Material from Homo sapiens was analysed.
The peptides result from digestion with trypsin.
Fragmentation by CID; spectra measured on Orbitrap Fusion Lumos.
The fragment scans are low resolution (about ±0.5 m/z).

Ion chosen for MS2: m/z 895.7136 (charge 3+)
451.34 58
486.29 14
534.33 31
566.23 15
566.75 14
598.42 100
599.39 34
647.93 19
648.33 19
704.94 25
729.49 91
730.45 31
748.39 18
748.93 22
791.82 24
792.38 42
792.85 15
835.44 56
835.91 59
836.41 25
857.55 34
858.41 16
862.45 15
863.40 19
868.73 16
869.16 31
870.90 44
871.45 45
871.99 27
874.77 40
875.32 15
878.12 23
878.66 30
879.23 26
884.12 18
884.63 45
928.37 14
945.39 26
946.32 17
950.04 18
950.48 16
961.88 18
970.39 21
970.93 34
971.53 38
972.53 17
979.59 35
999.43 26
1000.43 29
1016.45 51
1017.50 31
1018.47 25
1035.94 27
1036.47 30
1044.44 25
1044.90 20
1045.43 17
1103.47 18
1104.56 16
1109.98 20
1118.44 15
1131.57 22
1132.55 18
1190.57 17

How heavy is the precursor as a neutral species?
2684.119 Da. Working: subtract the proton mass 1.00728 from the m/z, then multiply by 3.

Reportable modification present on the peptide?
Yes, namely carbamidomethylation on C16, oxidation on M20 and a TMTpro tag on K21.

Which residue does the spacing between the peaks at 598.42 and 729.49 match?
The observed gap, 131.07, agrees with the residue mass of methionine (M), 131.04.

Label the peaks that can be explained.
451.34	y1
486.29	y5 2+
598.42	y2
647.93	y7 2+
704.94	y8 2+
729.49	y3
730.45	y3 iso1
748.39	y9 2+
835.44	y11 2+
857.55	y4
858.41	y4 iso1
870.90	y12 2+
928.37	b9-NH3
945.39	b9
946.32	b9 iso1
950.04	y14 2+
971.53	y5
972.53	y5 iso1
1000.43	y15 2+
1016.45	b10
1017.50	b10 iso1
1044.44	b19 2+ or y16 2+
1103.47	b11
1131.57	y6
1132.55	y6 iso1
1190.57	b12

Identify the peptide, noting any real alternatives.
QHMDSSTSAASSSNYC[+57.0215]NQMM[+15.9949]K[+304.2071]
P(correct): 0.95